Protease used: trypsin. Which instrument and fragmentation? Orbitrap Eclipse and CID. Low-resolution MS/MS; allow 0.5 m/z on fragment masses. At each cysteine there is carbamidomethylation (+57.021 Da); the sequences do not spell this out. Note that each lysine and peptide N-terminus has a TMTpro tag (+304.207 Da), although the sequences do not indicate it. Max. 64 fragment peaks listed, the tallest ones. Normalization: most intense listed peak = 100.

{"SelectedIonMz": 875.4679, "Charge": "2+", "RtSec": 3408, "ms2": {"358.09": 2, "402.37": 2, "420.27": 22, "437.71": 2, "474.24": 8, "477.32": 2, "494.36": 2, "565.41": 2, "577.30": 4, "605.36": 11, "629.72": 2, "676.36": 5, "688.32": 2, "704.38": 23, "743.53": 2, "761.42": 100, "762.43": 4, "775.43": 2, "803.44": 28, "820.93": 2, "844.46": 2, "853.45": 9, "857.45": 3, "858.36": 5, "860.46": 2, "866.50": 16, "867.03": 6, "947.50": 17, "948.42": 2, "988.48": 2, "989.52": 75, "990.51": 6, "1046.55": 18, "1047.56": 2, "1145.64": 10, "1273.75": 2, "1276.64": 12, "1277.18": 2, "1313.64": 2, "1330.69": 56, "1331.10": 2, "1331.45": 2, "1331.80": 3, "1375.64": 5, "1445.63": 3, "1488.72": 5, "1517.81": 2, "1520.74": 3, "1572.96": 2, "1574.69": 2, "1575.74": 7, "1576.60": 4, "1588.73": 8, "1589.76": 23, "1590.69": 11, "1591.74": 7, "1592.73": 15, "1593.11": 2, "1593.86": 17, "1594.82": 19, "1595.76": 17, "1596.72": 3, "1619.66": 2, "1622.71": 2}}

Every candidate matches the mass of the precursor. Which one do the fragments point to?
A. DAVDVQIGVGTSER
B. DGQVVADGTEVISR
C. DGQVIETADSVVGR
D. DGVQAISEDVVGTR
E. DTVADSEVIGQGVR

B fits best.

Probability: 0.99
Peak assignments:
474.24 → y4
761.42 → y7
947.50 → y9
1145.64 → y11
1330.69 → y13
420.27 → b1
605.36 → b3
803.44 → b5
989.52 → b7
1276.64 → b10
1375.64 → b11
1488.72 → b12
1575.74 → b13
743.53 → y7-H2O
858.36 → y8-H2O
857.45 → b6-NH3
577.30 → a3
676.36 → a4
704.38 → y6 or b4
1046.55 → y10 or b8
866.50 → precursor-H2O++
762.43 → y7 M+1
948.42 → y9 M+1
990.51 → b7 M+1
1576.60 → b13 M+1